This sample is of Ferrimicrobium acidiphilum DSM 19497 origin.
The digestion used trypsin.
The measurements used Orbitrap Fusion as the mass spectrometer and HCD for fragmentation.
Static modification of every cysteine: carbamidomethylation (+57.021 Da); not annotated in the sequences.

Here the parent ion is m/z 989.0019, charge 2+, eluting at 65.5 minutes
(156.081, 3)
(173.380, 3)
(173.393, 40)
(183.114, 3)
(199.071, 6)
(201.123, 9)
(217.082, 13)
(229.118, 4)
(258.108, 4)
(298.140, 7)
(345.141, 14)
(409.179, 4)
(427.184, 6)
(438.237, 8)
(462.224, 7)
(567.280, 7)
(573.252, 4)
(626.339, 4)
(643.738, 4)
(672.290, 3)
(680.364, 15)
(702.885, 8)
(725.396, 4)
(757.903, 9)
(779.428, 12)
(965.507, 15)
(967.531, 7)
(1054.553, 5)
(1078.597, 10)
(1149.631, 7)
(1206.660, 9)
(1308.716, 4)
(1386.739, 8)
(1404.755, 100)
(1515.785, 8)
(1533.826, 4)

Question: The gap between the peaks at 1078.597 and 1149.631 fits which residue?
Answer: gap=71.034; residue=alanine (A); residue mass=71.037

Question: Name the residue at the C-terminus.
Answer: Lysine, written K.

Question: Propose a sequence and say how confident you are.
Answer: EVSEQPTGALWVLESFGK [99%]

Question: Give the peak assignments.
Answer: y4 at 438.237, y5 +E at 567.280, y6 +L at 680.364, y7 +V at 779.428, y8 +W at 965.507, y9 +L at 1078.597, y10 +A at 1149.631, y11 +G at 1206.660, y13 +PT at 1404.755, y13++ at 702.885, b2 +EV at 229.118, b5 +SEQ at 573.252, y13-H2O at 1386.739, y14-NH3 at 1515.785, y14-H2O++ at 757.903, b3-H2O at 298.140, b4-H2O at 427.184, a2 at 201.123, internal SE-H2O at 199.071, internal SE at 217.082, internal EQ at 258.108, internal SEQ at 345.141